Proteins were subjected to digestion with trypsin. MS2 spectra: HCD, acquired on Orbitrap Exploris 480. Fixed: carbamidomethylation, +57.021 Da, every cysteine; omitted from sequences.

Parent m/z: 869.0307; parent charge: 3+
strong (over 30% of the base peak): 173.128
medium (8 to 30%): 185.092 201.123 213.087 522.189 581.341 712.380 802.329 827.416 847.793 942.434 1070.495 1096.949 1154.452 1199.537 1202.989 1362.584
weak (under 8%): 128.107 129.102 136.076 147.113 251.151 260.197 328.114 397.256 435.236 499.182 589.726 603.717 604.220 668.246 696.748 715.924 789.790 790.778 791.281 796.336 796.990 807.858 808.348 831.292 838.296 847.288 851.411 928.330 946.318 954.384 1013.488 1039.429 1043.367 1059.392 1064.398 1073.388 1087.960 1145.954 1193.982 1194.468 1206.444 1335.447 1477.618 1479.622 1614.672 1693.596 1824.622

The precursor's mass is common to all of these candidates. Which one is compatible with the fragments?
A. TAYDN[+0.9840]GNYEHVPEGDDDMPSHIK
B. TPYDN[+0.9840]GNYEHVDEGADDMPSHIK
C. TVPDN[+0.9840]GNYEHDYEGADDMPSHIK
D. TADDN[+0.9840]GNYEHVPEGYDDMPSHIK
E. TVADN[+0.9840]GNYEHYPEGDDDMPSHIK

Option: C; peptide: TVPDN[+0.9840]GNYEHDYEGADDMPSHIK. Totals of matched b and y ions: 8 for A, 10 for B, 19 for C, 7 for D and 10 for E.

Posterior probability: 0.95
Ion assignments:
m/z 147.113: y1
m/z 260.197: y2
m/z 397.256: y3
m/z 581.341: y5
m/z 712.380: y6
m/z 827.416: y7
m/z 942.434: y8
m/z 1013.488: y9
m/z 1070.495: y10
m/z 1199.537: y11
m/z 1362.584: y12
m/z 1477.618: y13
m/z 1614.672: y14
m/z 807.858: y14++
m/z 1039.429: y18++
m/z 1096.949: y19++
m/z 1154.452: y20++
m/z 1202.989: y21++
m/z 802.329: y21+++
m/z 201.123: b2
m/z 129.102: y1-H2O
m/z 1145.954: y20-NH3++
m/z 1193.982: y21-H2O++
m/z 1194.468: y21-NH3++
m/z 173.128: a2
m/z 185.092: int. PS
m/z 213.087: int. PD
m/z 251.151: int. HI
m/z 328.114: int. PDN[+0.9840]
m/z 435.236: int. PSHI
m/z 499.182: int. PDN[+0.9840]GN
m/z 136.076: imm. Y